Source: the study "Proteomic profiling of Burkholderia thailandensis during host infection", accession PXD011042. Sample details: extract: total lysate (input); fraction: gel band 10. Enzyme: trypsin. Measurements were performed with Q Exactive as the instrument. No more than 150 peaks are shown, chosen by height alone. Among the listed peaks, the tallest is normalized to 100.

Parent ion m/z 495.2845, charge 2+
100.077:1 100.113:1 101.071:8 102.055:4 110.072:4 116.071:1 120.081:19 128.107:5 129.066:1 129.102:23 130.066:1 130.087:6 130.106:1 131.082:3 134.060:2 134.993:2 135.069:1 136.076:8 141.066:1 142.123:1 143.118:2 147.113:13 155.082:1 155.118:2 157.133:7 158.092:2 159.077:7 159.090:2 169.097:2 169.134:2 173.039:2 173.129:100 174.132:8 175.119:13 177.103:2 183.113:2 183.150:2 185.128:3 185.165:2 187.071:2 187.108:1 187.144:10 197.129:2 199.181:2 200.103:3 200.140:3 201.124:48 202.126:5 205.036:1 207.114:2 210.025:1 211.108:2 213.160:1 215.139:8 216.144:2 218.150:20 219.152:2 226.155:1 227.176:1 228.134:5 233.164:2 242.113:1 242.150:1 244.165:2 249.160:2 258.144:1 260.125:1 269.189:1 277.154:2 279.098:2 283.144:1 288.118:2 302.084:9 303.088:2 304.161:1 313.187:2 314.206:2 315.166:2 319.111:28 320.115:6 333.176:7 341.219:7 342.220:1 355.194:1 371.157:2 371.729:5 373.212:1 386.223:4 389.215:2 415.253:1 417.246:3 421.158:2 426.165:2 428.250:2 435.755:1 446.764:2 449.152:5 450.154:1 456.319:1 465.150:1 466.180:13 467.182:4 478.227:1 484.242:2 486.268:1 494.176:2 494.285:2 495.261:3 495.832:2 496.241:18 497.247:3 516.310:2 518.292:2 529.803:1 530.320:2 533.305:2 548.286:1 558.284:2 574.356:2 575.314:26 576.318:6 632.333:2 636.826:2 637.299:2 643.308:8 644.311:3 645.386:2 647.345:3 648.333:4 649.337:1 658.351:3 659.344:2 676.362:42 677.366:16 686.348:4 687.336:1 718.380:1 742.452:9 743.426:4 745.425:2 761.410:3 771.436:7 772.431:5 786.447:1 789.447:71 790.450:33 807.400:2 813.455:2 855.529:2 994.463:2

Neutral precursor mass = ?
988.554 Da, which is the difference m/z − 1.00728 multiplied by 2.

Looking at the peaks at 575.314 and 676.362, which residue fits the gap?
Observed difference: 101.048. Matching residue: threonine (T). Residue mass: 101.048.

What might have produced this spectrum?
TVLTGTLER, probability 0.99

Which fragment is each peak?
ion	m/z
immonium E	102.055
int TG-CO	131.082
int TG-H2O	141.066
y_1-NH3	158.092
int TG	159.077
a_2	173.129
a_2 iso1	174.132
y_1	175.119
b_2-H2O	183.113
int VL-CO	185.165
int LT-CO	187.144
int LT-H2O	197.129
b_2	201.124
b_2 iso1	202.126
int VL	213.160
int LT	215.139
int LT iso1	216.144
int TGT-H2O	242.113
int TGT	260.125
y_2	304.161
b_3	314.206
y_7-H2O^2	386.223
b_4	415.253
y_3	417.246
y_8-H2O^2	435.755
y_4	518.292
y_5-NH3	558.284
y_5	575.314
y_5 iso1	576.318
y_6-H2O	658.351
y_6	676.362
y_6 iso1	677.366
y_7-H2O	771.436
y_7	789.447
y_7 iso1	790.450

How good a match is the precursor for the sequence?
Compared with the calculated m/z (495.2849), the error amounts to -0.9 ppm.